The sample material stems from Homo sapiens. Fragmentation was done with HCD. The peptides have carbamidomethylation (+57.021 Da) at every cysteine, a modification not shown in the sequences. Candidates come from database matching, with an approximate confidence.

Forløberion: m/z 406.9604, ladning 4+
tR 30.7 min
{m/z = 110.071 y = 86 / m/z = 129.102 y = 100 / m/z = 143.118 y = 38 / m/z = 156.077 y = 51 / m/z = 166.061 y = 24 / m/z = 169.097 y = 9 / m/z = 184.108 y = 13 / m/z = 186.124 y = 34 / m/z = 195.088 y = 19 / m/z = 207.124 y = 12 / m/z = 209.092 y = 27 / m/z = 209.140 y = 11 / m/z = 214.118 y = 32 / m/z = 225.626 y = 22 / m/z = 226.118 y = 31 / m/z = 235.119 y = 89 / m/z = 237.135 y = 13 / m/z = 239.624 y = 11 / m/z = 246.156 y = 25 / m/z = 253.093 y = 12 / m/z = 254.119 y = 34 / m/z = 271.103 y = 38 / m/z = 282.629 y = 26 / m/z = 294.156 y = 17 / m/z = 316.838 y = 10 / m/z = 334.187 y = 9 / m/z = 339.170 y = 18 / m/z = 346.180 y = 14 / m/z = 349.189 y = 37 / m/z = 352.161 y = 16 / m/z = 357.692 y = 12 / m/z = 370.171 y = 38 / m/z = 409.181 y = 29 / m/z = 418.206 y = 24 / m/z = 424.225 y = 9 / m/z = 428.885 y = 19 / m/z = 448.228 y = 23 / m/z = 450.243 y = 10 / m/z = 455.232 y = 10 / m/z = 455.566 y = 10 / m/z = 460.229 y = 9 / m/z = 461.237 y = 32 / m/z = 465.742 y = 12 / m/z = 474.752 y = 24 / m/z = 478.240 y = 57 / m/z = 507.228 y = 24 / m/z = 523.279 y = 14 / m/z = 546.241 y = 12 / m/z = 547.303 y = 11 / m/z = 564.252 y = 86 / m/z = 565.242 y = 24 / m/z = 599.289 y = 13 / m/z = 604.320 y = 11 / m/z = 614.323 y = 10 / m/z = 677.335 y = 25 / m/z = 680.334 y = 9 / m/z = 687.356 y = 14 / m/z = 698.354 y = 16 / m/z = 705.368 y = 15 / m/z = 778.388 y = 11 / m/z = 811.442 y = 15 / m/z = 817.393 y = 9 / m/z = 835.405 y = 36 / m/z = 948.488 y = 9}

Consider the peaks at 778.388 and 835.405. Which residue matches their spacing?
The peaks are 57.017 apart, matching glycine (G) with residue mass 57.021.

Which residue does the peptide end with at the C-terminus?
Histidine, symbol H.

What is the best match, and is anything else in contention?
DKPHVNVGTIGHVDH 0.98

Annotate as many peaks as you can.
int PH (235.119), H immonium (110.071), y5 (564.252), b4 (478.240), y1 (156.077), y3 (370.171), y2 (271.103), y8 (835.405), int VN-CO (186.124), y4(2+) (254.119), y13(3+) (461.237), int VN (214.118), b2-H2O (226.118), int GHVD (409.181), y5(2+) (282.629), y6 (677.335), b9(2+) (474.752), y4 (507.228), y8(2+) (418.206), int PHVN (448.228), y12(3+) (428.885), int GH (195.088), y6(2+) (339.170), int GHV (294.156), y3-H2O (352.161), b6(2+) (346.180), int HV (237.135), int PH-CO (207.124), b9-H2O(2+) (465.742), y2-H2O (253.093), y5-H2O (546.241), b4(2+) (239.624), int HV-CO (209.140), int PHVNVG (604.320), y7 (778.388), a4 (450.243), y8-H2O (817.393), b8(2+) (424.225), int PHV (334.187), b4-H2O (460.229), b9 (948.488)

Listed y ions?
y1, y2, y3, y4, y5, y6, y7, y8, y12 and y13.